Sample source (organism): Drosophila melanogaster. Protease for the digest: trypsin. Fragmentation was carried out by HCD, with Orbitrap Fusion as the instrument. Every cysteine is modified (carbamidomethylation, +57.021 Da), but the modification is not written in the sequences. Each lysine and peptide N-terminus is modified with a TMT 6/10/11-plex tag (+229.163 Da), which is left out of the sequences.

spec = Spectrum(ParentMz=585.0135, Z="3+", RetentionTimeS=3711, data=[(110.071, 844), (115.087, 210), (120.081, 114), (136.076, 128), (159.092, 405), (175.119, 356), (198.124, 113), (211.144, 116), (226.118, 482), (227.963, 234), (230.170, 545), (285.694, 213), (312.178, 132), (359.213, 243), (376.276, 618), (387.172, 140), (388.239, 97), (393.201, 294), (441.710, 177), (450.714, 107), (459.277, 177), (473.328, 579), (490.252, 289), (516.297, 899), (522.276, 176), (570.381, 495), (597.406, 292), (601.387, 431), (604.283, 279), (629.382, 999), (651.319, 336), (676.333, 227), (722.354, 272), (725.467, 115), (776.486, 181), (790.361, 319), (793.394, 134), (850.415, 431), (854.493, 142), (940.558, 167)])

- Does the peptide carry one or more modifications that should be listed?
  None to report.

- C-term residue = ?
  Lysine (K)

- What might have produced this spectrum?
  SAAGLPQLDTPPK (confidence 0.99)

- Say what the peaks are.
  whole tag = 230.170 | y3++ = 285.694 | y1 = 376.276 | b2 = 388.239 | b3 = 459.277 | y2 = 473.328 | b4 = 516.297 | y3 = 570.381 | a5 = 601.387 | b5 = 629.382 | b7 = 854.493

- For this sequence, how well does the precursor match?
  Theory gives m/z 585.0135; the error is then 0.0 ppm.